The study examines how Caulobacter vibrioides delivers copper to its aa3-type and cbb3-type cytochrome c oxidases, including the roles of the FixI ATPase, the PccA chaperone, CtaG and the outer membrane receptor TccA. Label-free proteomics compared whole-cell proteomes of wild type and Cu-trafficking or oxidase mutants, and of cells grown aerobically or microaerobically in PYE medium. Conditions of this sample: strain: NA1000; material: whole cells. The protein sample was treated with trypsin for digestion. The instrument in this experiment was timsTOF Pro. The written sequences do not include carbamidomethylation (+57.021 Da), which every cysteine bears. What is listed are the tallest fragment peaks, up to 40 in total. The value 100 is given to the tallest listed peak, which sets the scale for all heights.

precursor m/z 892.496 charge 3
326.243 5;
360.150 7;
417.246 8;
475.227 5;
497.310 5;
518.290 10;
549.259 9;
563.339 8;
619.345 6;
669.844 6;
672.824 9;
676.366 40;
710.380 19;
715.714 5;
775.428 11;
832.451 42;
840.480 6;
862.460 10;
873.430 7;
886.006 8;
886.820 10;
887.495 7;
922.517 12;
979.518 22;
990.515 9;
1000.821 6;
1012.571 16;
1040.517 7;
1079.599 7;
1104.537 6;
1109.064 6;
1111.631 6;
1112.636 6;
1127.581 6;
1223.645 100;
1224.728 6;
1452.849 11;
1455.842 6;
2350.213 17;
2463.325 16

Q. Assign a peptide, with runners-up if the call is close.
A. VILSTTKPGDVILDPFFGVGTTGAAAK
Confidence: confident

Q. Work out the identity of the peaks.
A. b3 = 326.24 | y5 = 417.25 | y6 = 518.29 | y7 = 619.35 | y14^2 = 669.84 | y8 = 676.37 | y9 = 775.43 | y10 = 832.45 | b16-NH3^2 = 840.48 | parent-NH3^3 = 886.82 | b17^2 = 922.52 | y11 = 979.52 | b10 = 1012.57 | b21^2 = 1079.60 | b11 = 1111.63 | b11 isotope = 1112.64 | y13 = 1223.65 | b12 = 1224.73 | b14 = 1452.85 | y24 = 2350.21 | y25 = 2463.33

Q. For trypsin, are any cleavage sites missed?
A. The peptide contains none.

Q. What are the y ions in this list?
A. y5, y6, y7, y8, y9, y10, y11, y13, y14, y24 and y25.

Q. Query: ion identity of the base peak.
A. What appears at m/z 1223.645 is y13, namely the last 13 residues (PFFGVGTTGAAAK), charge 1+.